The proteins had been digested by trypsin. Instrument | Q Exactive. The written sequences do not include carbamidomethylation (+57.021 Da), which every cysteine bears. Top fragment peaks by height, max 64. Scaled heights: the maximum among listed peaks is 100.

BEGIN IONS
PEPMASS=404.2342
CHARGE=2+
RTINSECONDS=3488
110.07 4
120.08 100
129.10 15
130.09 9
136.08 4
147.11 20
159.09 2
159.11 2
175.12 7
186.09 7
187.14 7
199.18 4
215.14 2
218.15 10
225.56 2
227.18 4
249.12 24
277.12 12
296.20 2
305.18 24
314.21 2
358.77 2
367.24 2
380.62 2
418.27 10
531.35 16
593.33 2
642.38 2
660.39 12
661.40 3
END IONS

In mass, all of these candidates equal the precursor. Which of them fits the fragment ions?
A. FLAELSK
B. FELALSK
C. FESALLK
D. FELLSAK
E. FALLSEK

Select D (FELLSAK).

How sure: secure, 99%
Annotation: immonium F 120.08; y(1)-H2O 129.10; y(1)-NH3 130.09; y(1) 147.11; internal LL-CO 199.18; y(2) 218.15; internal LL 227.18; a(2) 249.12; b(2) 277.12; internal LLS-H2O 296.20; y(3) 305.18; internal LLS 314.21; y(4) 418.27; y(5) 531.35; y(6)-H2O 642.38; y(6) 660.39